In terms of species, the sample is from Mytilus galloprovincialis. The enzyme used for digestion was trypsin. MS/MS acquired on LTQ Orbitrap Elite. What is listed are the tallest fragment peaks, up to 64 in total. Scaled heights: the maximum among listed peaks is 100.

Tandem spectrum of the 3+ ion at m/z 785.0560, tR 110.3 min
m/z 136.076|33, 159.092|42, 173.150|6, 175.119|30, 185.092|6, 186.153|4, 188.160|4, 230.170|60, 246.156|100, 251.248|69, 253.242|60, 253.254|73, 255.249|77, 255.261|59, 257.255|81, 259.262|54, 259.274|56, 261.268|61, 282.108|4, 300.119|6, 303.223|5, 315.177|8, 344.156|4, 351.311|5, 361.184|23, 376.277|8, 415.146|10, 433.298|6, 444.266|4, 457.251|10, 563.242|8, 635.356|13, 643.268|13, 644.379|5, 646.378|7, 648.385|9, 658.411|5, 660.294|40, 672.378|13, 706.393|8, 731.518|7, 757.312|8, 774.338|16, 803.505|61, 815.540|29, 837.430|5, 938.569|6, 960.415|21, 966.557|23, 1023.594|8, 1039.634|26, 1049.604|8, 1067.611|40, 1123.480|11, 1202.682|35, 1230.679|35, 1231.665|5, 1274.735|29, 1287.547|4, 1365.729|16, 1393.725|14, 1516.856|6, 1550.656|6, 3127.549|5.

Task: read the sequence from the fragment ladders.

Neutral precursor mass: 2352.146 Da, from m/z 785.0560 at charge 3+.

Start at 19.018 (water plus a proton) and follow the y series from the C-terminus:
y1 175.119: +156.101 = R
y2 246.156: +71.037 = A
y3 361.184: +115.028 = D
y5 563.242: +202.058 = maybe A + M, or D + S; order not shown
y6 660.294: +97.052 = P
y7 774.338: +114.044 = N
y8 960.415: +186.077 = W
y9 1123.480: +163.065 = Y
y(n) 1550.656: +427.176 = residues not identified by this step
The last y ion falls 802.50 short of MH+, which corresponds to residues not identified by this step

b series, N-terminal end first, starting from the mass of a proton (1.007):
b(n) 803.505: +802.498 = residues not identified by this step
b(n) 966.557: +163.052 = Y
b(n) 1067.611: +101.054 = T
b(n) 1230.679: +163.068 = Y
b(n) 1393.725: +163.046 = Y

What the steps support is [gap 802.498]YTYYWNP[gap 202.058]DAR; they leave the rest open.

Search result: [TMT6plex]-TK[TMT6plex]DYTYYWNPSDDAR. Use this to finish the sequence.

802.498 = [TMT6plex]-TK[TMT6plex]D (calculated 802.495)
202.058 = SD (calculated 202.059)
Peptide mass: 2352.143 Da (calculated).

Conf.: confident
Marked peaks: {"imm(Y)": 136.08, "imm(W)": 159.09, "y1": 175.12, "whole tag": 230.17, "y2": 246.16, "int. PSD-H2O": 282.11, "int. PSD": 300.12, "a1": 303.22, "y3-NH3": 344.16, "y3": 361.18, "int. PSDD": 415.15, "y5": 563.24, "y6-NH3": 643.27, "y6": 660.29, "y7-NH3": 757.31, "y7": 774.34, "b3": 803.51, "a4": 938.57, "y8": 960.42, "b4": 966.56, "b5-H2O": 1049.60, "b5": 1067.61, "y9": 1123.48, "a6": 1202.68, "b6": 1230.68, "b7": 1393.73, "y12": 1550.66}